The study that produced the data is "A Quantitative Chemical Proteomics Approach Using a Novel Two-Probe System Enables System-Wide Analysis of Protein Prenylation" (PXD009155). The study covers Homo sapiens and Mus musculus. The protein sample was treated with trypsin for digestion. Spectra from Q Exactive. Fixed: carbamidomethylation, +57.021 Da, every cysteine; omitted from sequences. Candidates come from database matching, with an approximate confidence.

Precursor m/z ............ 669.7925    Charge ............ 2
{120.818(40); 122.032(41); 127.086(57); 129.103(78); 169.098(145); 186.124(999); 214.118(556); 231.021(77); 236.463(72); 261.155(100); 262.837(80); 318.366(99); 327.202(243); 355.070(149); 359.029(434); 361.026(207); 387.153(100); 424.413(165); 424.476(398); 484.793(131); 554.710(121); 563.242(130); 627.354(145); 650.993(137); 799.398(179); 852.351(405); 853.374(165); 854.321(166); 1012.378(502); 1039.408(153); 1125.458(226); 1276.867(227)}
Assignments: {"y3 +GGK": 261.155, "y9": 852.351, "y10 +C": 1012.378, "y11 +L": 1125.458, "y11^2": 563.242, "b2 +NV": 214.118, "b3 +L": 327.202, "y1-H2O": 129.103, "a2": 186.124}
Peptide: NVLCSACSGQ[Deamidated]GGK (prob. 75%)
Neutral mass: 1337.570 Da